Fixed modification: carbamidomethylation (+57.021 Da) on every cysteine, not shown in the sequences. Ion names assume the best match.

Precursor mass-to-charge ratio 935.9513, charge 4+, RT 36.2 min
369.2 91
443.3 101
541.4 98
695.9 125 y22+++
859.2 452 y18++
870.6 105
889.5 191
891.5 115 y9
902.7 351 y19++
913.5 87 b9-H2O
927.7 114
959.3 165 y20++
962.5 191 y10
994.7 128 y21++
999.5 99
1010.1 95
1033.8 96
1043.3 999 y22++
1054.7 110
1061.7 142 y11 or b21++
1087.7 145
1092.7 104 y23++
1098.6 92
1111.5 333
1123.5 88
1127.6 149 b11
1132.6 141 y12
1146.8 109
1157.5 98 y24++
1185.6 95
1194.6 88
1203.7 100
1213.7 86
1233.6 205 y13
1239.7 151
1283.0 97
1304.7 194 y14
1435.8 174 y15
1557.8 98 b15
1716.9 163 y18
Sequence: SQETIEADGPVDADEVPAISPALMATAVAHEGHAGGAR
Estimated confidence: highly likely
Calculated mass: 3739.7748 Da
Precursor mass error: +0.4 ppm
Intensity explained: 62%
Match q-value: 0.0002
Measured neutral mass: 3739.776 Da
Residues the ladder does not order: S1-V11, D12-D14, P21-L23, A27-V28, H30-R38

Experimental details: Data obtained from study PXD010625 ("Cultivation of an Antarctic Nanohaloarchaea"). Sample conditions: run type: fraction series; organism: Candidatus Nanohaloarchaeum antarcticus with Halorubrum lacusprofundi (enrichment co-culture); material: cells (whole cell protein extract); extract: SDS-PAGE gel slice, in-gel trypsin digest; fraction: gel slice below 52 kDa. Protein cleavage by trypsin. Source instrument: Orbitrap Fusion Lumos. Fragment masses are of low resolution, good to about 0.5 m/z.